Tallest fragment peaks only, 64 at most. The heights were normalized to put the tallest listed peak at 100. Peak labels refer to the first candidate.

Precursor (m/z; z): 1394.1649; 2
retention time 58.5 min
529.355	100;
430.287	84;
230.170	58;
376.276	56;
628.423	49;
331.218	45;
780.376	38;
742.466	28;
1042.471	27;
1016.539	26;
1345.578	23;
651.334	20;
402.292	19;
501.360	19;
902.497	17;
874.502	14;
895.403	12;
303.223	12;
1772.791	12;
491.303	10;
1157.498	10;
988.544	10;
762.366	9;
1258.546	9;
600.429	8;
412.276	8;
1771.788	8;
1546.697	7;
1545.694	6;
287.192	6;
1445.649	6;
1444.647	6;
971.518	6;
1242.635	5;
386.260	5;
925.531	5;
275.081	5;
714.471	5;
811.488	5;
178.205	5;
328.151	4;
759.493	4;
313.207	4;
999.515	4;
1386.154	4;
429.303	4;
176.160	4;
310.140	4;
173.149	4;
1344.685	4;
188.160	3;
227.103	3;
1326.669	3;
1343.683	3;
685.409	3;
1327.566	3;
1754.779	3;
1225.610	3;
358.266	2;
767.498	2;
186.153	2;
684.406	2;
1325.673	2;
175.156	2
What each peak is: 227.103 is int. PE; 230.170 is cleaved tag; 275.081 is int. NC[Carbamidomethyl]; 303.223 is a1; 310.140 is int. PET-H2O; 328.151 is int. PET; 331.218 is b1; 358.266 is y1-H2O; 376.276 is y1; 402.292 is a2; 412.276 is b2-H2O; 430.287 is b2; 491.303 is y2; 501.360 is a3; 529.355 is b3; 600.429 is a4; 628.423 is b4; 651.334 is y3; 714.471 is a5; 742.466 is b5; 762.366 is y4-H2O; 780.376 is y4; 874.502 is a6; 895.403 is y5; 902.497 is b6; 988.544 is a7; 999.515 is b7-NH3; 1016.539 is b7; 1042.471 is y6; 1157.498 is y7; 1225.610 is b9-NH3; 1242.635 is b9; 1258.546 is y8; 1325.673 is b10-H2O; 1326.669 is b10-H2O isotope; 1327.566 is y9-H2O; 1343.683 is b10; 1344.685 is b10 isotope; 1345.578 is y9; 1444.647 is y10; 1445.649 is y10 isotope; 1545.694 is y11; 1546.697 is y11 isotope; 1771.788 is y13; 1772.791 is y13 isotope
Candidate: [TMT6plex]-TVVVNC[Carbamidomethyl]NPETVSTDFDEC[Carbamidomethyl]DK[TMT6plex], 99%
Theoretical neutral mass: 2786.3145 Da | Share of listed intensity explained: 92% | Backbone bonds with an ion: 18 of 19 | Source protein: Carbamoyl-phosphate synthase [ammonia], mitochondrial (Cps1, Q8C196) | Residues: 1010-1029

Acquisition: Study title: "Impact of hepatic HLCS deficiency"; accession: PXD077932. The sample material stems from Mus musculus. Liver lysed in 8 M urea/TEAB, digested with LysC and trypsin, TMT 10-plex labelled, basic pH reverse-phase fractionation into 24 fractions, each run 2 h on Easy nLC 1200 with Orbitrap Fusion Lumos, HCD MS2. Sample details: run type: fraction series; material: liver; genotype: Hlcs floxed; time: 24 h fasted; tmt mix: eGFP-injected control and iCre-injected Hlcs liver knockout; fraction: 18. The protease used was trypsin. The fragmentation method was HCD, and the measurements were made on Orbitrap Fusion Lumos.